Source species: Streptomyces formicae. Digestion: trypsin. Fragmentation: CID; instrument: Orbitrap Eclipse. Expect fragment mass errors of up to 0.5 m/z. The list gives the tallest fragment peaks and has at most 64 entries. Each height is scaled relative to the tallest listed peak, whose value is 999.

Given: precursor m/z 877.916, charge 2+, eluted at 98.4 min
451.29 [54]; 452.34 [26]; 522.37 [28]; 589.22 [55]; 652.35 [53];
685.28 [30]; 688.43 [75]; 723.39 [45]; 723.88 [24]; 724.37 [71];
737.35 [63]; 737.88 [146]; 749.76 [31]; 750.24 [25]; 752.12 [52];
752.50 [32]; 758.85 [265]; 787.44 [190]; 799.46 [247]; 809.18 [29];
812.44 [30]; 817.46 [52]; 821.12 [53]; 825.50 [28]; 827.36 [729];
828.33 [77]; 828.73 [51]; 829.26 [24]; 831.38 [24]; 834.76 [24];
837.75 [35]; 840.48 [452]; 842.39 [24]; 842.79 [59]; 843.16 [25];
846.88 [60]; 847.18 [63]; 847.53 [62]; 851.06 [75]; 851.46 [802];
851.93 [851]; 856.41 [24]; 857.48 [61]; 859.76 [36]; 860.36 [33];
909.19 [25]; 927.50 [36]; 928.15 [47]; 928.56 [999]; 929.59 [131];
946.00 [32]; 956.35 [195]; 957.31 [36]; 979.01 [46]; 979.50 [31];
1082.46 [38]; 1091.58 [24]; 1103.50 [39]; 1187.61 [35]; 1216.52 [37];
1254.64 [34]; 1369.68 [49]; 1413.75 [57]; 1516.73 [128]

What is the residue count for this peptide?
13 residues in total.

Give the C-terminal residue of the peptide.
The residue is glycine (G).

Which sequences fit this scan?
  [TMTpro]-SFLFEPGGDDFYG [near certain, 99%]

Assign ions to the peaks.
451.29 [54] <unknown>; 452.34 [26] <unknown>; 522.37 [28] <unknown>; 589.22 [55] <unknown>; 652.35 [53] <b3>;
685.28 [30] <unknown>; 688.43 [75] <unknown>; 723.39 [45] <unknown>; 723.88 [24] <unknown>; 724.37 [71] <unknown>;
737.35 [63] <unknown>; 737.88 [146] <unknown>; 749.76 [31] <unknown>; 750.24 [25] <unknown>; 752.12 [52] <unknown>;
752.50 [32] <unknown>; 758.85 [265] <unknown>; 787.44 [190] <unknown>; 799.46 [247] <b4>; 809.18 [29] <unknown>;
812.44 [30] <unknown>; 817.46 [52] <unknown>; 821.12 [53] <unknown>; 825.50 [28] <unknown>; 827.36 [729] <y8>;
828.33 [77] <y8 M+1>; 828.73 [51] <unknown>; 829.26 [24] <unknown>; 831.38 [24] <unknown>; 834.76 [24] <unknown>;
837.75 [35] <unknown>; 840.48 [452] <unknown>; 842.39 [24] <unknown>; 842.79 [59] <unknown>; 843.16 [25] <unknown>;
846.88 [60] <unknown>; 847.18 [63] <unknown>; 847.53 [62] <unknown>; 851.06 [75] <unknown>; 851.46 [802] <unknown>;
851.93 [851] <unknown>; 856.41 [24] <unknown>; 857.48 [61] <unknown>; 859.76 [36] <unknown>; 860.36 [33] <unknown>;
909.19 [25] <unknown>; 927.50 [36] <unknown>; 928.15 [47] <unknown>; 928.56 [999] <b5>; 929.59 [131] <b5 M+1>;
946.00 [32] <unknown>; 956.35 [195] <y9>; 957.31 [36] <y9 M+1>; 979.01 [46] <unknown>; 979.50 [31] <unknown>;
1082.46 [38] <unknown>; 1091.58 [24] <unknown>; 1103.50 [39] <y10>; 1187.61 [35] <unknown>; 1216.52 [37] <y11>;
1254.64 [34] <b9>; 1369.68 [49] <b10>; 1413.75 [57] <unknown>; 1516.73 [128] <b11>

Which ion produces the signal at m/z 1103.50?
Peak at m/z 1103.50, assigned y10: the last 10 residues (FEPGGDDFYG), charge 1+.

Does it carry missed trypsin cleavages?
Zero missed sites.

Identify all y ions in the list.
y8, y9, y10 and y11.

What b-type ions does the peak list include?
b3, b4, b5, b9, b10 and b11.